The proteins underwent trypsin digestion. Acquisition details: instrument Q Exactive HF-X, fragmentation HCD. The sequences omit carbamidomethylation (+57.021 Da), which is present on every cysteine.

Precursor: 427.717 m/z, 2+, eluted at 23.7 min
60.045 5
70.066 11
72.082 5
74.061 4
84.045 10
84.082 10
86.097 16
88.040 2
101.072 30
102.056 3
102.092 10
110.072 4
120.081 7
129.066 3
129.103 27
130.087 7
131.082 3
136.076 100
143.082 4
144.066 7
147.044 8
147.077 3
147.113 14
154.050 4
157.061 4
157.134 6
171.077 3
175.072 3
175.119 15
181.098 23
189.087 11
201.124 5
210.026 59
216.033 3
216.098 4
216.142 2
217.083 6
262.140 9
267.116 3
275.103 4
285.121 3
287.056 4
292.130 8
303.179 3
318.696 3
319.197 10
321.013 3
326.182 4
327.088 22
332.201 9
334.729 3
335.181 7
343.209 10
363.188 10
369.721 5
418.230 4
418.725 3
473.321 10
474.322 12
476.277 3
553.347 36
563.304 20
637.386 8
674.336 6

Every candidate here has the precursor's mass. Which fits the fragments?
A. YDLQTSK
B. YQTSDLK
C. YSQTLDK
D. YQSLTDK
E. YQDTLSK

The answer is D, YQSLTDK.

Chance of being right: 99%
Marked peaks: 60.045 = immonium S, 74.061 = immonium T, 84.045 = immonium Q-NH3, 84.082 = immonium K-NH3, 86.097 = immonium L/I, 88.040 = immonium D, 101.072 = immonium Q, 129.103 = y1-H2O, 130.087 = y1-NH3, 136.076 = immonium Y, 147.113 = y1, 262.140 = y2, 275.103 = b2-NH3, 292.130 = b2, 363.188 = y3, 476.277 = y4, 563.304 = y5, 674.336 = y6-NH3